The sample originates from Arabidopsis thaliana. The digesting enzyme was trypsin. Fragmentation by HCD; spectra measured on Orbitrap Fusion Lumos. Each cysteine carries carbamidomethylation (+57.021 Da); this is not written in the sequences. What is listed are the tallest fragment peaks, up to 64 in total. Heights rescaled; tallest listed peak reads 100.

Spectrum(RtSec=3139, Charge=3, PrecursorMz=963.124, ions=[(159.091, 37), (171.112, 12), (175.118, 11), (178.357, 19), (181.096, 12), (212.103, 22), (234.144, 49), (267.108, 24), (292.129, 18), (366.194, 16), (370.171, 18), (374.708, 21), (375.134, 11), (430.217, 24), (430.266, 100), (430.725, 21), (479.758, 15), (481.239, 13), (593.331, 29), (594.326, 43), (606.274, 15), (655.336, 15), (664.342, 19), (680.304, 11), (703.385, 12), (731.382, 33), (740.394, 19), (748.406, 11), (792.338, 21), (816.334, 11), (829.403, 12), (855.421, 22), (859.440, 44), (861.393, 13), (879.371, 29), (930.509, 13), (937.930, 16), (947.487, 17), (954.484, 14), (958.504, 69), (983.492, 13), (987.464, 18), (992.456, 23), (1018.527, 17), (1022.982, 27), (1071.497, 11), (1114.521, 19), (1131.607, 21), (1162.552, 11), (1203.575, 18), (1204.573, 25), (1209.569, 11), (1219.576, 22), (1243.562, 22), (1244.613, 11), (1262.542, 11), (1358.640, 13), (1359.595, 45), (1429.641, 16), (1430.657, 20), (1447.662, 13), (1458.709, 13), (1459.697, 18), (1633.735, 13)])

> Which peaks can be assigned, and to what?
* 234.144 = y2 +SK
* 430.266 = y4 +PV
* 593.331 = y5 +Y
* 740.394 = y6 +F
* 855.421 = y7 +D
* 954.484 = y8 +V
* 1114.521 = y9 +C
* 1243.562 = y10 +E
* 1429.641 = y11 +W
* 267.108 = b2 +HE
* 481.239 = b4 +TL
* 594.326 = b5 +L
* 731.382 = b6 +H
* 366.194 = b6++
* 859.440 = b7 +Q
* 958.504 = b8 +V
* 479.758 = b8++
* 664.342 = b12++
* 1458.709 = b13 +M
* 655.336 = b12-H2O++
* 703.385 = a6
* 930.509 = a8
* 212.103 = int PN
* 370.171 = int PNTG
* 375.134 = int CVD
* 159.091 = immonium W

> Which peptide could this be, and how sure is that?
HETLLHQVPNTGMWECVDFYPVSK (confident, 99%)
Probable second peptide in the scan: DFFEGKEPNKGVNPDEAVAYGAAVQGGILSGEGGDETK [z=4] - y6 606.274, y8 792.338, y9 879.371, y10 992.456, y12 1162.552, y13 1219.576